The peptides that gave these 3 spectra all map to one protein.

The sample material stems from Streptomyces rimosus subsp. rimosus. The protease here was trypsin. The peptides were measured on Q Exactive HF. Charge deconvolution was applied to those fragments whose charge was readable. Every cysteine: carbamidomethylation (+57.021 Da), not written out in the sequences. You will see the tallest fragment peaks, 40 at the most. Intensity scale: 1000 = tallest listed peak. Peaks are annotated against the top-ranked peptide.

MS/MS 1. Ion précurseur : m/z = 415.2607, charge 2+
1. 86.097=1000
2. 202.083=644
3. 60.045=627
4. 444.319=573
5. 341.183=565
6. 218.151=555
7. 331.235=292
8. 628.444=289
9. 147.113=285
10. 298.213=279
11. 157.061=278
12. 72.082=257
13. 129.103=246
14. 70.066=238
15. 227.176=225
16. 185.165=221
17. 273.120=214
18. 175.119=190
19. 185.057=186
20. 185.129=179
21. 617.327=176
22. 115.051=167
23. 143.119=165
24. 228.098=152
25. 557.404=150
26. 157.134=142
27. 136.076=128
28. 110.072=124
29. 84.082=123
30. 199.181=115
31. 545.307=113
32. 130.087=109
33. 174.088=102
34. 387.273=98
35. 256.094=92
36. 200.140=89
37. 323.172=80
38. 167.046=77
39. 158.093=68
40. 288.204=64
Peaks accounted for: 147.113 [y1], 218.151 [y2], 331.235 [y3], 444.319 [y4], 557.404 [y5], 628.444 [y6], 202.083 [b2], 273.120 [b3], 129.103 [y1-H2O], 130.087 [y1-NH3], 200.140 [y2-H2O], 185.057 [b2-NH3], 256.094 [b3-NH3], 60.045 [a1], 174.088 [a2], 157.134 [internal AI-CO], 185.129 [internal AI], 199.181 [internal IL-CO], 227.176 [internal IL], 298.213 [internal AIL], 84.082 [imm(K-NH3)], 86.097 [imm(L/I)]
Assignment: SNAILLAK
Conf.: 0.99

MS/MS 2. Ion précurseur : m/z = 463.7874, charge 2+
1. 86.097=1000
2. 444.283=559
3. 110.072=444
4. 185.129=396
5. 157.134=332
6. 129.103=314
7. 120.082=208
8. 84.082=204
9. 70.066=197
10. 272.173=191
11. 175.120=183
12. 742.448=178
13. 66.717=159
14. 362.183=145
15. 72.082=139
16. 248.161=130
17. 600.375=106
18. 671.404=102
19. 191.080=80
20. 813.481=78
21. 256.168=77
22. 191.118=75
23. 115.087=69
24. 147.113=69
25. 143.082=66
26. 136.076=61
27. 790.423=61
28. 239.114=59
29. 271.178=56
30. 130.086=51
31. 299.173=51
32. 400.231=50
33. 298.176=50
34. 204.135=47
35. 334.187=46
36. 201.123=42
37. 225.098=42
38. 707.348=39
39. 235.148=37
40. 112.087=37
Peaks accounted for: 147.113 [y1], 248.161 [y2], 444.283 [y4], 600.375 [y6], 671.404 [y7], 742.448 [y8], 813.481 [y9], 185.129 [b2], 256.168 [b3], 129.103 [y1-H2O], 130.086 [y1-NH3], 157.134 [a2], 115.087 [internal AA-CO], 143.082 [internal AA], 201.123 [internal VT], 298.176 [internal PVT], 299.173 [internal AAGV], 70.066 [imm(P)], 72.082 [imm(V)], 84.082 [imm(K-NH3)], 86.097 [imm(L/I)]
Assignment: IAAAGVPVTK
Conf.: 0.99

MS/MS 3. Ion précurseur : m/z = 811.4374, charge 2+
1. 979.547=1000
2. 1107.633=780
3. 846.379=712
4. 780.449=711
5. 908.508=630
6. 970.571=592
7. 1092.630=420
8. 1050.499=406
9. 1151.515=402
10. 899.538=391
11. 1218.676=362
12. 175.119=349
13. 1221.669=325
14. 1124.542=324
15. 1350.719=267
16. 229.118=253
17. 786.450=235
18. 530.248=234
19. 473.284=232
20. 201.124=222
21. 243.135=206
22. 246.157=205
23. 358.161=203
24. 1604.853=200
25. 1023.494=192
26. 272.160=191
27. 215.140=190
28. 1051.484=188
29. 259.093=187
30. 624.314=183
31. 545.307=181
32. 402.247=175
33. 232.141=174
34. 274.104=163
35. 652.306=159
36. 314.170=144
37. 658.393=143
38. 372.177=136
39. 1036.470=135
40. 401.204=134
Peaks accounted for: 175.119 [y1], 402.247 [y4], 473.284 [y5], 780.449 [y8], 908.508 [y9], 979.547 [y10], 1092.630 [y11], 1221.669 [y12], 1350.719 [y13], 272.160 [b3], 401.204 [b4], 530.248 [b5], 314.170 [internal ELA], 372.177 [internal LEE]
Assignment: TGLEELAQGLHAAGVR
Conf.: 0.99

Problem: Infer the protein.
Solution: Bifunctional purine biosynthesis protein PurH (purH, A0ABY3Z526).

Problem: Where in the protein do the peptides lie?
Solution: TGLEELAQGLHAAGVR (21-36), IAAAGVPVTK (47-56), SNAILLAK (429-436).

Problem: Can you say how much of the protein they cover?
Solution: The covered part amounts to 34 of 527 residues (6%).